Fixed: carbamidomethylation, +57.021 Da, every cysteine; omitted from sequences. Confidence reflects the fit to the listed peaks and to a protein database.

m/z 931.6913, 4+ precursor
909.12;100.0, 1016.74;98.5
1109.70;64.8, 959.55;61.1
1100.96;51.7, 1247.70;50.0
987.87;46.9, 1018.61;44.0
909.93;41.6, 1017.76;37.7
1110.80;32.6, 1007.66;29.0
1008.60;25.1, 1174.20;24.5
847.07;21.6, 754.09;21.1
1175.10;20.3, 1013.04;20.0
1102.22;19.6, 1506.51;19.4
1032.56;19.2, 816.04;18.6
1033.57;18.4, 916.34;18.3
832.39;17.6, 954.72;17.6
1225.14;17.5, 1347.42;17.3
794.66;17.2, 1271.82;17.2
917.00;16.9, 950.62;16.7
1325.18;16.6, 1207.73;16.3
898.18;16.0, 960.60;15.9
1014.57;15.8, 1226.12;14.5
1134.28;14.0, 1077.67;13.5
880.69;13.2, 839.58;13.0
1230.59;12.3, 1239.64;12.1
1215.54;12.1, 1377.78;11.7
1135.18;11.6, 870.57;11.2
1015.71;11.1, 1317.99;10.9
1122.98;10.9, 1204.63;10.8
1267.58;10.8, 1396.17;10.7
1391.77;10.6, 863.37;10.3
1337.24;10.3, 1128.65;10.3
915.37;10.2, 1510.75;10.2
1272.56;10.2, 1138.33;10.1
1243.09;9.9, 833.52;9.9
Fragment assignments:
- y16++, 909.12
- y17++, 959.55
- y18++, 1016.74
- y19++, 1109.70
- y20++, 1174.20
- y24++, 1396.17
- b7, 832.39
- b9, 1032.56
- b12, 1377.78
- b13++, 754.09
- b14++, 847.07
- b16++, 954.72
- b8-H2O, 915.37
- b9-H2O, 1014.57
- b11-H2O, 1230.59
- y9 or y18-H2O++, 1007.66
- b7 M+1, 833.52
- b9-H2O M+1, 1015.71
Best candidate: YFAHSILTVSEEEWNTGQTYTCVVAHEALPN(deam)R (60%); or YFAHSILTVSEEEWNTGQ(deam)TYTCVVAHEALPNR (20%)
The site of the modification is ambiguous.
Observed mass: 3722.736 Da

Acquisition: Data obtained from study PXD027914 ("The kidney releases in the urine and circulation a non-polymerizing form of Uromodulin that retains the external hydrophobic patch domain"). The sample was obtained from Homo sapiens. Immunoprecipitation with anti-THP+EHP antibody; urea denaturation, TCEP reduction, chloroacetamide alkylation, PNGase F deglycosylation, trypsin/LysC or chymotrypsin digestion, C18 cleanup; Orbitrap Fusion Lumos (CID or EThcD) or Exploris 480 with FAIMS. Conditions of this sample: method: Orbitrap Fusion Lumos, trypsin digest, CID. Protein cleavage by trypsin. Dissociation method: CID. Fragment tolerance: 0.5 m/z.